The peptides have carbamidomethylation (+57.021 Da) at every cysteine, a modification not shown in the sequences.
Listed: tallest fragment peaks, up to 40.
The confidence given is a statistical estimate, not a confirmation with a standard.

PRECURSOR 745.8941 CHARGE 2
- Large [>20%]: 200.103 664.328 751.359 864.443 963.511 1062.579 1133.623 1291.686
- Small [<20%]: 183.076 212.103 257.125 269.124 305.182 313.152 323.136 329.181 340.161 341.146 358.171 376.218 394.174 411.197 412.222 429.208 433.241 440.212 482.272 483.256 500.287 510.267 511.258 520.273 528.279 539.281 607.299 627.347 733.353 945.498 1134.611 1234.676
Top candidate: AQGTAVVISGSSGAGTK
Conf.: high
Molecular formula: C61H107N19O24
Theoretical neutral mass: 1489.7736 Da
Share of listed intensity explained: 84%
Bond coverage: 13 of 16
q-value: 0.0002
Assignments:
  183.08 b2-NH3
  200.10 b2
  257.13 b3
  305.18 y3
  329.18 int(GTAV)
  340.16 b4-H2O
  341.15 b4-NH3
  358.17 b4
  376.22 y4
  411.20 b5-H2O
  429.21 b5
  433.24 y5
  500.29 a6
  510.27 b6-H2O
  520.27 y6
  528.28 b6
  607.30 y7
  627.35 b7
  664.33 y8
  733.35 y9-H2O
  751.36 y9
  864.44 y10
  945.50 y11-H2O
  963.51 y11
  1062.58 y12
  1133.62 y13
  1234.68 y14
  1291.69 y15

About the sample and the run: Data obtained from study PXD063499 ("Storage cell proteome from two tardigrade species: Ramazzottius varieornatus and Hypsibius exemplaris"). The study's record names Ramazzottius varieornatus and Hypsibius exemplaris. The sample: material: storage cells; treatment: starved 48 h. Cleavage enzyme: trypsin. Acquisition: HCD on Orbitrap Exploris 480.